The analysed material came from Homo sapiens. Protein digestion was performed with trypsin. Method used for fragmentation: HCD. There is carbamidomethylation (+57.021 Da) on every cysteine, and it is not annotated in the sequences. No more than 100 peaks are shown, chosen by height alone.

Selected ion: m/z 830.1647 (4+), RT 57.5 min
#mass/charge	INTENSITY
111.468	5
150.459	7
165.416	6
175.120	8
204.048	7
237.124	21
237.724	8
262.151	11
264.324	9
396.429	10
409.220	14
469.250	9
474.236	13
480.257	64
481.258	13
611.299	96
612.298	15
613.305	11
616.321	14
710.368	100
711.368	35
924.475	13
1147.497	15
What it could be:
  TYAGVVNSQLSQLPPHSIDQGAEDVVMAFSR as its M+1 isotope (prob. 0.60)
Neutral mass: 3316.630 Da (M+1 peak)
Annotated peaks:
175.120  y1 +R
262.151  y2 +S
409.220  y3 +F
480.257  y4 +A
611.299  y5 +M
710.368  y6 +V
474.236  b5-H2O
237.124  a2
481.258  y4 isotope
612.298  y5 isotope
613.305  y5 2nd isotope
711.368  y6 isotope